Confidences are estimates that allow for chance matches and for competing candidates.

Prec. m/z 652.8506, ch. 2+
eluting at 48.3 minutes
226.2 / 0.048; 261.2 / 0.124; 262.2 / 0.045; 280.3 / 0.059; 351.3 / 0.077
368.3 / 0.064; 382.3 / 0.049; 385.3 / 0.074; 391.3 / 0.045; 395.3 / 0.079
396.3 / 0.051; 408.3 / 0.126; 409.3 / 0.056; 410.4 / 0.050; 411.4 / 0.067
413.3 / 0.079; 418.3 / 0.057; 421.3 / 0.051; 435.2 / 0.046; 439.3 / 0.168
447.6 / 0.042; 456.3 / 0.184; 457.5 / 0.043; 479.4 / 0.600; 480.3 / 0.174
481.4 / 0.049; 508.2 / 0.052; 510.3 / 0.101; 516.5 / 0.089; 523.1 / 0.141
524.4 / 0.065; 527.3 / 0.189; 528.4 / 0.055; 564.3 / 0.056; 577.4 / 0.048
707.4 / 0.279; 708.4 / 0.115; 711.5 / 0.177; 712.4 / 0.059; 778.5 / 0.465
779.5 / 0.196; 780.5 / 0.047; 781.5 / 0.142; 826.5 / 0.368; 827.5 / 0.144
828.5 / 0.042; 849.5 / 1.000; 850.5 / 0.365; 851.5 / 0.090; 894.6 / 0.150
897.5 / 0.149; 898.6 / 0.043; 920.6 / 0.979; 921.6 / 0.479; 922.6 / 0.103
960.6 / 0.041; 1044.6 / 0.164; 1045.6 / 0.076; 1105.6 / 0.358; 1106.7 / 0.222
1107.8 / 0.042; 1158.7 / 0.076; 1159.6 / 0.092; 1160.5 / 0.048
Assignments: 261.2 y2; 368.3 b3-NH3; 385.3 b3; 391.3 y3-NH3; 408.3 y3; 439.3 b4-NH3; 456.3 b4; 457.5 b4 M+1; 479.4 y4; 480.3 y4 M+1; 510.3 b5-NH3; 523.1 b10++; 527.3 b5; 528.4 b5 M+1; 577.4 y5-NH3; 707.4 y6; 708.4 y6 M+1; 711.5 b7; 712.4 b7 M+1; 778.5 y7; 779.5 y7 M+1; 826.5 b8; 827.5 b8 M+1; 849.5 y8; 850.5 y8 M+1; 897.5 b9; 898.6 b9 M+1; 920.6 y9; 921.6 y9 M+1; 1044.6 b10; 1045.6 b10 M+1; 1105.6 y10; 1106.7 y10 M+1; 1158.7 b11
Rank 1: AQK[Carbamidomethyl]AAALDAFNK
Match confidence: medium, 75%
Measured neutral mass: 1303.687 Da

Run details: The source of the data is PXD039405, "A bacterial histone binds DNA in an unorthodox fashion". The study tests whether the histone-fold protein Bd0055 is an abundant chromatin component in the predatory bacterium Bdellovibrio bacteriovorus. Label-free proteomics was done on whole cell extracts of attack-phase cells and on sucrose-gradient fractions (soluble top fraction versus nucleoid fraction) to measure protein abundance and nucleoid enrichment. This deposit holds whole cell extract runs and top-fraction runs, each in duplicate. Protease: trypsin. Fragmentation method: CID. Fragments were measured at unit resolution, so match them within 0.5 m/z.